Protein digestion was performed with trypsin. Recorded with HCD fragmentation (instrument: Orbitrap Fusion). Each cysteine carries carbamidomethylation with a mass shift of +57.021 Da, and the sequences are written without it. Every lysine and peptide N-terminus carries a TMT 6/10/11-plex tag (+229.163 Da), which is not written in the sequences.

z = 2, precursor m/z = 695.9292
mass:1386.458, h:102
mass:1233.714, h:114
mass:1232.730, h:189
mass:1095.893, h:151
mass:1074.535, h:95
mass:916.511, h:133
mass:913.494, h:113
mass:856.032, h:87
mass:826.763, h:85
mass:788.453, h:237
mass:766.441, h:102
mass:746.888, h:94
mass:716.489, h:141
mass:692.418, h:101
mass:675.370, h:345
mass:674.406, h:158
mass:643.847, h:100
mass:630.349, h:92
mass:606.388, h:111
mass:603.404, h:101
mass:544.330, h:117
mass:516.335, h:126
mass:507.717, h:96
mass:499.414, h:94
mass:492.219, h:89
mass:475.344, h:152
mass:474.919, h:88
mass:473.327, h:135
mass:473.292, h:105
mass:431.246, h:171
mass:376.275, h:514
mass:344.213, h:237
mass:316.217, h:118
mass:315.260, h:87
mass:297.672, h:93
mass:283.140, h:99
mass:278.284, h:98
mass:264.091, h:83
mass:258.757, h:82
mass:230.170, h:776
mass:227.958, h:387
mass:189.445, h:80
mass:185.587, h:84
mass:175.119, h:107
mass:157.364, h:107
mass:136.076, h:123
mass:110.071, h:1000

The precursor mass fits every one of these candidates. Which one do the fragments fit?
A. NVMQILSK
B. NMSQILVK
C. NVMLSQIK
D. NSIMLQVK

Pick D, NSIMLQVK. A count of matched b and y ions gives 2 for A, 4 for B, 2 for C and 10 for D.

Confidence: high
Matched peaks: 376.28 (y1), 475.34 (y2), 603.40 (y3), 716.49 (y4), 344.21 (b1), 431.25 (b2), 544.33 (b3), 675.37 (b4), 788.45 (b5), 916.51 (b6), 316.22 (a1), 516.34 (a3), 230.17 (cleaved tag)